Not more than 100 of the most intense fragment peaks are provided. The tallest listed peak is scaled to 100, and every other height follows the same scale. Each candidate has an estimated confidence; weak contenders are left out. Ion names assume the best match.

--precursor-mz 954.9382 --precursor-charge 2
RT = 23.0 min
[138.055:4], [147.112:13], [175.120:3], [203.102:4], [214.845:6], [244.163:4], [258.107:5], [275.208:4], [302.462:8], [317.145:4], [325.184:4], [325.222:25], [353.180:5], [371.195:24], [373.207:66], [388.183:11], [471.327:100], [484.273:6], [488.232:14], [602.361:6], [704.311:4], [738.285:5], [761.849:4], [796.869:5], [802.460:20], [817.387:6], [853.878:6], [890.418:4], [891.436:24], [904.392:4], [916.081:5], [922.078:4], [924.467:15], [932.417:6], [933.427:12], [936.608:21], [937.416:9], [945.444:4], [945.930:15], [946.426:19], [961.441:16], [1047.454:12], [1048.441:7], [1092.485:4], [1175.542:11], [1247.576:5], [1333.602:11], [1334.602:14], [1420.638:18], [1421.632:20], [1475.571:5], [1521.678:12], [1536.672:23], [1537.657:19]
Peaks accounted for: {"y1": 147.112, "b2": 203.102, "b3": 317.145, "y3": 373.207, "b4": 388.183, "y4": 488.232, "y6": 704.311, "y15^2": 796.869, "y7": 817.387, "y16^2": 853.878, "y8": 932.417, "p-H2O^2": 945.930, "p-NH3^2": 946.426, "y9": 1047.454, "b11": 1092.485, "y10": 1175.542, "y12": 1333.602, "y12 13C": 1334.602, "y13": 1420.638, "b14": 1421.632, "y14": 1521.678, "b15": 1536.672}
Sequence: TTNATSSAKDDLTDDPEK
Certainty: near certain, 99%
Runners-up: none found
Monoisotopic mass: 1907.8596 Da | Error: +1.2 ppm | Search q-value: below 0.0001 | From protein: Eukaryotic translation initiation factor 2A (A0A7M6UUZ8) | Protein's organism: Nasonia vitripennis | Residues the ladder does not order: S7-A8, T13-D14, P16-E17

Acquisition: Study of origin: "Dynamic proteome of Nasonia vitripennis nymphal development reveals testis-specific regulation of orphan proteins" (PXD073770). Sampled organism(s): Nasonia vitripennis. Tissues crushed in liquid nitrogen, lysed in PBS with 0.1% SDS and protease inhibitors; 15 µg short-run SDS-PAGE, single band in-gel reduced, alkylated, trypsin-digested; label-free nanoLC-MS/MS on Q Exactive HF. Digest: trypsin. Spectrometer: Q Exactive HF.